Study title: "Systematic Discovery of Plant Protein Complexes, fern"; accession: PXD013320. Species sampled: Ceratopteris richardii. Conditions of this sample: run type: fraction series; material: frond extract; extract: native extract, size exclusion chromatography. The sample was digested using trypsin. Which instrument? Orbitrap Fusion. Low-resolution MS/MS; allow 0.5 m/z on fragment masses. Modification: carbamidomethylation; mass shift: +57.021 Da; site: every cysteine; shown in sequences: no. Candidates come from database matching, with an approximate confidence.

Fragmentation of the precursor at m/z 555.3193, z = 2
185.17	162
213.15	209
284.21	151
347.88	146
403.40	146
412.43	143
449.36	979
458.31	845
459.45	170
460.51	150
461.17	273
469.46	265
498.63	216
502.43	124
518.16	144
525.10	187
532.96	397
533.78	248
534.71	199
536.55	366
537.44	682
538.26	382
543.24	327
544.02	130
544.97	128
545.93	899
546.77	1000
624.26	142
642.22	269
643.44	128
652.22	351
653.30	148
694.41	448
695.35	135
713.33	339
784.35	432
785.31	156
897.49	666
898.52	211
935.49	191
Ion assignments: {"284.21": "y2", "642.22": "y6", "713.33": "y7", "784.35": "y8", "897.49": "y9", "449.36": "y9++", "213.15": "b2", "624.26": "y6-H2O", "185.17": "a2", "935.49": "a10", "546.77": "parent-H2O++", "785.31": "y8 13C", "898.52": "y9 13C"}
Peptide: IVLAASGVDHK
Match probability: 99%
Next best: -
Share of listed intensity explained: 39%
Backbone bonds with an ion: 5 of 10
Source protein: Alpha-MPP (KP509_14G086800, A0A8T2TBP3)
Protein positions: 261-271
Species: Ceratopteris richardii
Observed mass: 1108.624 Da
Residues whose order the peaks leave open: I1-V2, S6-D9, H10-K11